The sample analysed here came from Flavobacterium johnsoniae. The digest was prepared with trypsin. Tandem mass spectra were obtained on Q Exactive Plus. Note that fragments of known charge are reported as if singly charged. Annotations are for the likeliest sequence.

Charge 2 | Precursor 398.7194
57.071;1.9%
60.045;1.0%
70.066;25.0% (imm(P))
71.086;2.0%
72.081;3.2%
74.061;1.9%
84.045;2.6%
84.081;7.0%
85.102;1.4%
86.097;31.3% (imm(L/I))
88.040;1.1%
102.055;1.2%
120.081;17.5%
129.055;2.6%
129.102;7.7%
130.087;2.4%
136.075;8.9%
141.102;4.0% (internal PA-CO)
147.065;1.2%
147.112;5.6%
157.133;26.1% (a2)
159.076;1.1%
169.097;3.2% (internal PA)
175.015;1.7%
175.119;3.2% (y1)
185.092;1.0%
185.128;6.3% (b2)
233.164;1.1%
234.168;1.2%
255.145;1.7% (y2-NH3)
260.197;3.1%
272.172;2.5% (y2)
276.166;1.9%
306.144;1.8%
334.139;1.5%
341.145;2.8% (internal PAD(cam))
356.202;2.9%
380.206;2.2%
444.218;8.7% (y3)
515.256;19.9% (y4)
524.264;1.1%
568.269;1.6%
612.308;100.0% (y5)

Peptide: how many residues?
The peptide is 7 residues long.

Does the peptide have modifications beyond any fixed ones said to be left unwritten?
Yes, specifically carbamidomethylation on D5.

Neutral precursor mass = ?
That works out to 795.424 Da: (m/z − 1.00728) × 2.

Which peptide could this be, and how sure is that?
ALPAD(cam)PR (confidence 90%)

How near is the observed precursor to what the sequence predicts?
Expected m/z 398.7192; deviation +0.4 ppm.

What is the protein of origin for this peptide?
Dipeptidyl-peptidase (SAMN05444388_103407, A0A1M5LBB3), residues 578 to 584; the same sequence is also encoded elsewhere (other genes: 1).